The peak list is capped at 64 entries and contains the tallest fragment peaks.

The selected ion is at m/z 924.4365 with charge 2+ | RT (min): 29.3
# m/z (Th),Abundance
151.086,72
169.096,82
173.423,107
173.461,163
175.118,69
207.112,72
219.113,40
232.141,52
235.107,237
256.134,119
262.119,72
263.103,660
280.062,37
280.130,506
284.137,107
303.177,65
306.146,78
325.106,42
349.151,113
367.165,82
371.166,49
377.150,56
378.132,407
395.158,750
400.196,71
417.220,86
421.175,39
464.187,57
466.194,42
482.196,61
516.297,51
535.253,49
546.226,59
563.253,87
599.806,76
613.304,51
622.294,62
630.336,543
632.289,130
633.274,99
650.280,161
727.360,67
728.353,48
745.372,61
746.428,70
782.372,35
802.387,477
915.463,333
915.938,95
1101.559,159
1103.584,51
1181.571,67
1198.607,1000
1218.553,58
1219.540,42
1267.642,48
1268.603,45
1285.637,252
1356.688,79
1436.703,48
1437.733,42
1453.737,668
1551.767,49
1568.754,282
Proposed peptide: KEDPASPWLGDNVNAGR with a sodium ion in place of a proton (+21.982 Da) (unlocalised) (confidence 0.90)
Protein's organism: Fusobacterium nucleatum
Peak assignments: 175.118: y1 +R | 232.141: y2 +G | 303.177: y3 +A | 417.220: y4 +N | 516.297: y5 +V | 630.336: y6 +N | 745.372: y7 +D | 802.387: y8 +G | 915.463: y9 +L | 1101.559: y10 +W | 1198.607: y11 +P | 599.806: y11++ | 1285.637: y12 +S | 1356.688: y13 +A | 1453.737: y14 +P | 727.360: y14++ | 1568.754: y15 +D | 280.130: b2 +KE(na) | 395.158: b3 +D | 563.253: b5 +PA | 650.280: b6 +S | 1218.553: b11 | 400.196: y4-NH3 | 613.304: y6-NH3 | 1181.571: y11-NH3 | 1267.642: y12-H2O | 1268.603: y12-NH3 | 1436.703: y14-NH3 | 262.119: b2-H2O | 263.103: b2-NH3 | 377.150: b3-H2O | 378.132: b3-NH3 | 546.226: b5-NH3 | 367.165: a3 | 535.253: a5 | 915.938: precursor-NH3++

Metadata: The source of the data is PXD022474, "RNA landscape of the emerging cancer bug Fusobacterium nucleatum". organism=Fusobacterium nucleatum subsp. nucleatum ATCC 23726. Experimental condition: strain: ATCC 23726. Digestion protease: trypsin. Spectra from Orbitrap Fusion, fragmentation method HCD.